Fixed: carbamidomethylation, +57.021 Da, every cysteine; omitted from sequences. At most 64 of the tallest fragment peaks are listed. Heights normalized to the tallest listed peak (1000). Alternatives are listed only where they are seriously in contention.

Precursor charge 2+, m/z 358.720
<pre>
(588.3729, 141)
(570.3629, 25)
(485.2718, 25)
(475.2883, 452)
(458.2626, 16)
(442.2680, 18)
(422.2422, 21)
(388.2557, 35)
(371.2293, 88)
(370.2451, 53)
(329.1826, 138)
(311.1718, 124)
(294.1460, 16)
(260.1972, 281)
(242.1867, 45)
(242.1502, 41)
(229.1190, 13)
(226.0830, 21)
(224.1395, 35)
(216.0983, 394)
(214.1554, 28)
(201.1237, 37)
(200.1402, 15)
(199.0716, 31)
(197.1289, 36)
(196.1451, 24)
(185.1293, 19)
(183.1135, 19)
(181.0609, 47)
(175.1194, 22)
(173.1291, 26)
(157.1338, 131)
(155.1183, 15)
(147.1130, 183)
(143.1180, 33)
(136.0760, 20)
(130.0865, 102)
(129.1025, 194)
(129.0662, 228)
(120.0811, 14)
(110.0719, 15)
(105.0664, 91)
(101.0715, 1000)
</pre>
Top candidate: GALSQLK - very high
Mods: none; Molecular formula: C31H57N9O10; Calculated monoisotopic mass: 715.4228 Da; Bond coverage: 5 of 6; Species: Equus caballus; Observed mass: 715.425 Da; Order not shown by the fragments: G1-A2
Peak labels: 101.0715: a(2) | 129.0662: b(2) | 129.1025: y(1)-H2O | 130.0865: y(1)-NH3 | 147.1130: y(1) | 157.1338: internal AL-CO | 173.1291: internal LS-CO | 183.1135: internal LS-H2O | 185.1293: internal AL | 201.1237: internal LS | 214.1554: a(3) | 216.0983: internal SQ | 224.1395: b(3)-H2O | 242.1502: b(3) | 242.1867: y(2)-H2O | 260.1972: y(2) | 311.1718: b(4)-H2O | 329.1826: b(4) | 370.2451: y(3)-H2O | 371.2293: y(3)-NH3 | 388.2557: y(3) | 442.2680: internal LSQL | 458.2626: y(4)-NH3 | 475.2883: y(4) | 570.3629: y(5)-H2O | 588.3729: y(5)

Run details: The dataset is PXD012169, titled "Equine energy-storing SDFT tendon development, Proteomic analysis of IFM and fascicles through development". The sample originates from Equus caballus. Digest: trypsin. These spectra were measured on Q Exactive.